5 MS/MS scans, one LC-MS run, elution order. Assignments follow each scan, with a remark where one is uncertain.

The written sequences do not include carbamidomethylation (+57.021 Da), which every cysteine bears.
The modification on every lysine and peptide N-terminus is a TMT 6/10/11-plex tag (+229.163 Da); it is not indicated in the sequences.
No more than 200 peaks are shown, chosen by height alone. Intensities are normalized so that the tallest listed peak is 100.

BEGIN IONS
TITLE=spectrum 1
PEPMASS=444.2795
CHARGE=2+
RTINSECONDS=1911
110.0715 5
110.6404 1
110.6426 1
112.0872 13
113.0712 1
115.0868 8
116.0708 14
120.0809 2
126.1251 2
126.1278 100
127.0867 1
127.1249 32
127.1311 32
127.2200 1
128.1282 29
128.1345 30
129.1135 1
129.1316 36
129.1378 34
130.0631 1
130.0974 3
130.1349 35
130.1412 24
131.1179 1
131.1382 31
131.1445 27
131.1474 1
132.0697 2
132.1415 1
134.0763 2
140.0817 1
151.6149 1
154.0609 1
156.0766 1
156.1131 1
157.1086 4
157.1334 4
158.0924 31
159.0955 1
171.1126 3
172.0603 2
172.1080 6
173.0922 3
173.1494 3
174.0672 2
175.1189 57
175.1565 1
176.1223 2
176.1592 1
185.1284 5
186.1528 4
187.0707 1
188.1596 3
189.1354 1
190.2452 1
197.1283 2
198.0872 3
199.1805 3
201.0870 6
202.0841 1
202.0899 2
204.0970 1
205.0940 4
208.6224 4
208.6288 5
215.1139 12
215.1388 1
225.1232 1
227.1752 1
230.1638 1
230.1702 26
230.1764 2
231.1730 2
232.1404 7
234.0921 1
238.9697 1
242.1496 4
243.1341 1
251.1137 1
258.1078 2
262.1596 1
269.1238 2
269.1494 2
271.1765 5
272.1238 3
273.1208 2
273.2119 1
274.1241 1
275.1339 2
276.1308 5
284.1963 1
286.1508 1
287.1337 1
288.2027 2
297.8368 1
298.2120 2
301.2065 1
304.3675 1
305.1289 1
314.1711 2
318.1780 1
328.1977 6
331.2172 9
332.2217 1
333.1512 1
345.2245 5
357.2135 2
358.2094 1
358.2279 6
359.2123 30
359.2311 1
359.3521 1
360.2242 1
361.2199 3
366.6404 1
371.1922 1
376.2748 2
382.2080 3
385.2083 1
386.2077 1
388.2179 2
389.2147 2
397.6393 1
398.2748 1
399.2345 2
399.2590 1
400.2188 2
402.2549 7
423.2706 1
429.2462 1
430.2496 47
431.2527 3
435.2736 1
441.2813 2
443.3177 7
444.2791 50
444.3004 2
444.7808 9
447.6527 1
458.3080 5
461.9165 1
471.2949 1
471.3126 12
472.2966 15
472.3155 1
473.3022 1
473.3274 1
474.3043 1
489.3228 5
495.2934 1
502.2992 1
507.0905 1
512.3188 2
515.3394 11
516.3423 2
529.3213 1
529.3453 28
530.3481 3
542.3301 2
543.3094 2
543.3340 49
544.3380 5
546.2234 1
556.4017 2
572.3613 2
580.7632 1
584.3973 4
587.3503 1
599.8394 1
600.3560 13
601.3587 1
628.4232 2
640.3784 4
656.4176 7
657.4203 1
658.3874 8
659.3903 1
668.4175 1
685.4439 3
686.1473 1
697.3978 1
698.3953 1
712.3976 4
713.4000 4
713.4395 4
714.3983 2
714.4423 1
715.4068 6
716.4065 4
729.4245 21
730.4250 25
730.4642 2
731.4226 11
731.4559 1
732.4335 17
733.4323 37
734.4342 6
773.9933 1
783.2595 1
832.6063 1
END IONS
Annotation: none made
Best match: no peptide assigned

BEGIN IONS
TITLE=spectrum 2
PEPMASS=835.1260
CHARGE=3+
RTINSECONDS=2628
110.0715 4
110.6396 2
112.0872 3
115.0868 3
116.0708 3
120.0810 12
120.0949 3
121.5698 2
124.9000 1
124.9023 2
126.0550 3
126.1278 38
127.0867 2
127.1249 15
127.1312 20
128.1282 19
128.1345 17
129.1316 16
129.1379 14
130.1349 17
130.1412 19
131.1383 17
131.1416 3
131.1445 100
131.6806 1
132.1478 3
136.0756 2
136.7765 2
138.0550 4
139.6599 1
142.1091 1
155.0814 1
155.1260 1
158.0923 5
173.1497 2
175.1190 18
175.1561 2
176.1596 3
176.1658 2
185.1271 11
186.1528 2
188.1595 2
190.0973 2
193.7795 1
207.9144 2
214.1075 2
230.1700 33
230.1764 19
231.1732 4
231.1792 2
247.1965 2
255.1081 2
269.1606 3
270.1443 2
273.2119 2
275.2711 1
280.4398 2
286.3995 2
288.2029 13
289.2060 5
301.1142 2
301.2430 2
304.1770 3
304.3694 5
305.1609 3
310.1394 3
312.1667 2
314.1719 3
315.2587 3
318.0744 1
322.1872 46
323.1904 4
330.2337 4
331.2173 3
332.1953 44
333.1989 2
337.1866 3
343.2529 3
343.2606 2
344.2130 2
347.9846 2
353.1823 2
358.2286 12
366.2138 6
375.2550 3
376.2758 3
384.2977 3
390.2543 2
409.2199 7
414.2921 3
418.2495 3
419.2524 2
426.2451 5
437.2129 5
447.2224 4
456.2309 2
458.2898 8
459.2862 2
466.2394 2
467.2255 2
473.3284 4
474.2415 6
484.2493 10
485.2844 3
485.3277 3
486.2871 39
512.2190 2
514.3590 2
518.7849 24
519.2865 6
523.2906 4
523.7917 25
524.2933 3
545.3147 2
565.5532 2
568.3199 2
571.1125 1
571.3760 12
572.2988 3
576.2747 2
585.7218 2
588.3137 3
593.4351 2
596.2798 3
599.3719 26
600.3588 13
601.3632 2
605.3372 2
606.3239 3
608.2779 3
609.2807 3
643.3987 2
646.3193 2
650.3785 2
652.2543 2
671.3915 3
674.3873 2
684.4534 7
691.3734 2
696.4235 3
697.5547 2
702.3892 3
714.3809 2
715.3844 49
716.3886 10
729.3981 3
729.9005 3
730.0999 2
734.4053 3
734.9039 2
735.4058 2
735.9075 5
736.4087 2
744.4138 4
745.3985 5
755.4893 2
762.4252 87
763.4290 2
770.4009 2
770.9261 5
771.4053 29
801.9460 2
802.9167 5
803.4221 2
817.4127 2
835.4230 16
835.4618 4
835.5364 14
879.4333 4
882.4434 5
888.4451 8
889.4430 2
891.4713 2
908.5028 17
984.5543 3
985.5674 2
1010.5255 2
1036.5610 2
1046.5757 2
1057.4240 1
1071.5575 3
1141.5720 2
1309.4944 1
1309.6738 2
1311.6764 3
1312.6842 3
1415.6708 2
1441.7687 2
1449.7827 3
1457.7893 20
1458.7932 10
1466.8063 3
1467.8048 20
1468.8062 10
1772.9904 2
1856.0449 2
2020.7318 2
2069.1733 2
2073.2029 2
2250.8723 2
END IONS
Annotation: none made
Best match: no reliable match

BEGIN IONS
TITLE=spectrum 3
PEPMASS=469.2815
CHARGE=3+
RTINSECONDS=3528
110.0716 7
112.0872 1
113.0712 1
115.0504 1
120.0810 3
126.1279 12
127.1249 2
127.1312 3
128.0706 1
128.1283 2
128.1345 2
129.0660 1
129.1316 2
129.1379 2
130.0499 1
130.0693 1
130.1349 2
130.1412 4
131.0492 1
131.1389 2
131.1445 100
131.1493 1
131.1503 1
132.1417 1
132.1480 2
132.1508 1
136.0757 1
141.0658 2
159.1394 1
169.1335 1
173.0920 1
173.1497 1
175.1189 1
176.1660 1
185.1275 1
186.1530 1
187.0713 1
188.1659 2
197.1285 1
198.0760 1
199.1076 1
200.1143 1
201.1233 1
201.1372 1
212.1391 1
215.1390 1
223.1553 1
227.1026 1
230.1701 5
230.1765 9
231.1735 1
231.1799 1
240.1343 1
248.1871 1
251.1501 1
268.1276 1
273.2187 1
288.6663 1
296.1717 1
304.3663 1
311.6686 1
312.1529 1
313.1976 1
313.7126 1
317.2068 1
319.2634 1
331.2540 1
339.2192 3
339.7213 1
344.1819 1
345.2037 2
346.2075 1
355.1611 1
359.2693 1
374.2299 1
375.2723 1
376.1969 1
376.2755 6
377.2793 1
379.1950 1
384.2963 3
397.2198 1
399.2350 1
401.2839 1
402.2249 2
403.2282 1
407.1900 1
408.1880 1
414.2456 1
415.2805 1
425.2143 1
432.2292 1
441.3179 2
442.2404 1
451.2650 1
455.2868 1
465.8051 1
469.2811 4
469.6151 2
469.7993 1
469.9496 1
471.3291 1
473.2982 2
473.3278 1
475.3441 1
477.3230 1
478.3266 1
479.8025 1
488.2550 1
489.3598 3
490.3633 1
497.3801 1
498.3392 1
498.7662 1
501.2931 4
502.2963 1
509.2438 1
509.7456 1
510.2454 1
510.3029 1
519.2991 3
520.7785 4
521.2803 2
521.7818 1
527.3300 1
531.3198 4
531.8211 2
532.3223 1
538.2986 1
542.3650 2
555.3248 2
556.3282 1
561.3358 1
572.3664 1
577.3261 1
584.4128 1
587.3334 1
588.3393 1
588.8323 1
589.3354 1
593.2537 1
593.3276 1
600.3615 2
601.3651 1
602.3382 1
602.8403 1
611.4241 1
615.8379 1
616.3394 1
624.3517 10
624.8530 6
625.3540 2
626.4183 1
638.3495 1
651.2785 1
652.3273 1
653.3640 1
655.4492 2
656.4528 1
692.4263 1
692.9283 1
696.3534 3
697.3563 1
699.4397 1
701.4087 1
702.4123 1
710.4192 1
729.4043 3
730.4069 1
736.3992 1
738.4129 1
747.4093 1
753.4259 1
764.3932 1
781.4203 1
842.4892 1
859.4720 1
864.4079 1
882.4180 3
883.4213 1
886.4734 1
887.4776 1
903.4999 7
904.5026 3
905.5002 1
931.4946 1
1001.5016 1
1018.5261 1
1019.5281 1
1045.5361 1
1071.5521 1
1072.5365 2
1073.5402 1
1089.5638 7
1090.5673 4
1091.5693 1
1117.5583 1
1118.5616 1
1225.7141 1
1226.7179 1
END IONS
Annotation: none made
Best match: unassigned

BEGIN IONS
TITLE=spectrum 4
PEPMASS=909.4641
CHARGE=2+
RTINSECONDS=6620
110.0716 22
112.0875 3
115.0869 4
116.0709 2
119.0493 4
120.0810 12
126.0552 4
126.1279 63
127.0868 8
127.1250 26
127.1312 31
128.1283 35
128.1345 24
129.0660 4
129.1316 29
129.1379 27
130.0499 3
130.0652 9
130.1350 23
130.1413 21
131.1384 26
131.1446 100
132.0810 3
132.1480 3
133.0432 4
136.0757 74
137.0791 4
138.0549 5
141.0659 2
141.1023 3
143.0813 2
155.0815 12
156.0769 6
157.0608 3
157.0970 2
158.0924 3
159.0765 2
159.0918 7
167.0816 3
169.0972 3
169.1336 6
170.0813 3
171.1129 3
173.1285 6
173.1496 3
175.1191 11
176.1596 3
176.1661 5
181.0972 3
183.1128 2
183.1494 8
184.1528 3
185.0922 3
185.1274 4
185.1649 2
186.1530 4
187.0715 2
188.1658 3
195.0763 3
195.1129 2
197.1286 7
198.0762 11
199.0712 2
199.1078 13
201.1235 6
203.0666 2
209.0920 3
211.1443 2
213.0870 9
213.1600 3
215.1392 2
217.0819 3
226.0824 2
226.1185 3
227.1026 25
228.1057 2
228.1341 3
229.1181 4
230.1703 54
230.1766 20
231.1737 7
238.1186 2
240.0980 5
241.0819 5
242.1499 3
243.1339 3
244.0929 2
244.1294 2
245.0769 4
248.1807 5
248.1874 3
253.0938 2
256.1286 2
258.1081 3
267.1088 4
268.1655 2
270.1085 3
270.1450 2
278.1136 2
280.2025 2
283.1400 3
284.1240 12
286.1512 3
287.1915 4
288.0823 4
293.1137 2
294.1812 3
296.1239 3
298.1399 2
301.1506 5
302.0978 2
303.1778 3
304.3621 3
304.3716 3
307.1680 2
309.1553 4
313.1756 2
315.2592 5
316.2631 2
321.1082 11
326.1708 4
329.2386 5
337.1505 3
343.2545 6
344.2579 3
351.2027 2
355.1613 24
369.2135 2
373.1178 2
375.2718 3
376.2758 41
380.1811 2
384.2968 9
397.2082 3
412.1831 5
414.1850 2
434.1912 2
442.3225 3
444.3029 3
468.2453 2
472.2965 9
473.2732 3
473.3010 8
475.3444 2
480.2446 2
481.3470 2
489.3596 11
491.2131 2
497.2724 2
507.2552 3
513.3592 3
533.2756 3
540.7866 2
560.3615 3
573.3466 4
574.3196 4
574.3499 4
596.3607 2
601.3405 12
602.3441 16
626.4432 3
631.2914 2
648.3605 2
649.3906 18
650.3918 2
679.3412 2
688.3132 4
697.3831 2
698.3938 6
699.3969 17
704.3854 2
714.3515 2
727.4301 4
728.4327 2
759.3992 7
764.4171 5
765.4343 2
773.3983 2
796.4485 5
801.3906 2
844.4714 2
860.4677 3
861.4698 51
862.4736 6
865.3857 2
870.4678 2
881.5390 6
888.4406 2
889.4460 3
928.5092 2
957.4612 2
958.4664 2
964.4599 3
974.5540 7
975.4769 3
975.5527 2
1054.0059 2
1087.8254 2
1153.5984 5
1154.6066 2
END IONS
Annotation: none made
Best match: no confident match

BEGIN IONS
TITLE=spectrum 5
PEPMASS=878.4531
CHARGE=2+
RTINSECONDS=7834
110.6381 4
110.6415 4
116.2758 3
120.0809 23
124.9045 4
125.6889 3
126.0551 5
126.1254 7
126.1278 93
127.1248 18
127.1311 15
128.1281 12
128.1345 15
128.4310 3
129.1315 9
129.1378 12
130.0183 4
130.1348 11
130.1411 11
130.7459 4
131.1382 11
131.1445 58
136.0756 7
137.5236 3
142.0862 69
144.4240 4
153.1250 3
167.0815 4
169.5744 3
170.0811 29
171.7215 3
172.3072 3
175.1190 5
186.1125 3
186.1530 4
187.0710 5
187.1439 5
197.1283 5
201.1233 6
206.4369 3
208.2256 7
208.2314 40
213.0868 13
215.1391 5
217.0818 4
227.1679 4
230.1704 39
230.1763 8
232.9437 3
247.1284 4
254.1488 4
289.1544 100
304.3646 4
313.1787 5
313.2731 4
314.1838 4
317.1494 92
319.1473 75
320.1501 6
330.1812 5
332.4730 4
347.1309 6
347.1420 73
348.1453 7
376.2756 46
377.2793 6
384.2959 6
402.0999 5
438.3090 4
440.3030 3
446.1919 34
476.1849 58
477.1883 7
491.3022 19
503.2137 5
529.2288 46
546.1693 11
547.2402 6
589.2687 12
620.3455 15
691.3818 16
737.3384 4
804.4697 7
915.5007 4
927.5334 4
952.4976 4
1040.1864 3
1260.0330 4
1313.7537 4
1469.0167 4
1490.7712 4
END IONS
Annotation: none made
Best match: unknown

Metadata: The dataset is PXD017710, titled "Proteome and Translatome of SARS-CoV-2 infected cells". Organism: Homo sapiens. Conditions of this sample: run type: fraction series; material: cells; fraction: 3. Digestion enzyme: trypsin. Fragmentation was carried out by HCD, with Q Exactive HF as the instrument.